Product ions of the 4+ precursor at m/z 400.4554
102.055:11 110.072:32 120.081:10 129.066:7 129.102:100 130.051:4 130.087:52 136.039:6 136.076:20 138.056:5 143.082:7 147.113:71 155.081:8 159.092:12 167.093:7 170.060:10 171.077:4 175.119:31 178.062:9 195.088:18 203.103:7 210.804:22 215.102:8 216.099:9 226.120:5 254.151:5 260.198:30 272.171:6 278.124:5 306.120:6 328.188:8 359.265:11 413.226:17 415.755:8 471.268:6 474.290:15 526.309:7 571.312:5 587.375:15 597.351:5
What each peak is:
* 102.055 = imm. E
* 110.072 = imm. H
* 129.102 = y1-H2O
* 130.087 = y1-NH3
* 147.113 = y1
* 216.099 = b2
* 260.198 = y2
* 328.188 = internal LDV
* 359.265 = y3
* 415.755 = y7++
* 471.268 = y8-H2O++
* 474.290 = y4
* 587.375 = y5
First choice: NTGHTEEDKLDVLK
Est. probability: 99%
Chemical formula: C67H111N19O26
Explained intensity: 59%
Bond coverage: 7 of 13
Precursor neutral mass: 1597.792 Da

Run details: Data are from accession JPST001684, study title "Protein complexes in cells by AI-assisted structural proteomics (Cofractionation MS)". Organism: Bacillus subtilis subsp. subtilis str. 168. Recorded for this sample: strain: 168. Protease: trypsin. Measured on Q Exactive.